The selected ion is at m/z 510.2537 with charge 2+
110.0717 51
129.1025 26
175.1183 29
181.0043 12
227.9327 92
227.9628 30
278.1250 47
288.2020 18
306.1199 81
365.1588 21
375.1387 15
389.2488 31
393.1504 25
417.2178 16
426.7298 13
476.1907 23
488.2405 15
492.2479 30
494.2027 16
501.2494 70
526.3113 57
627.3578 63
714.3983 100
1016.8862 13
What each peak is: 175.12 y1 +R; 288.20 y2 +L; 389.25 y3 +T; 526.31 y4 +H; 627.36 y5 +T; 714.40 y6 +S; 306.12 b3 +(-17.03)-QGH; 393.15 b4 +S; 494.20 b5 +T; 417.22 y7-H2O(2+); 375.14 b4-H2O; 476.19 b5-H2O; 278.13 a3; 365.16 a4; 501.25 precursor-H2O(2+); 110.07 Imm-H
Leading candidate: (-17.03)-QGHSTHTLR (0.99)
PTMs: cyclisation to pyroglutamate on the N-terminus
Molecular formula: C42H66N16O14
Error: -1.6 ppm
Explained intensity: 74%
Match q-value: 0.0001
Observed mass: 1018.493 Da

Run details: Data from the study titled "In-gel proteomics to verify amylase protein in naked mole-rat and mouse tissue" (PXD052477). The study's record names Mus musculus and Heterocephalus glaber. Recorded for this sample: extract: in-gel tryptic digest. Digestion was done with trypsin. Run on Orbitrap Exploris 480, fragmented with HCD.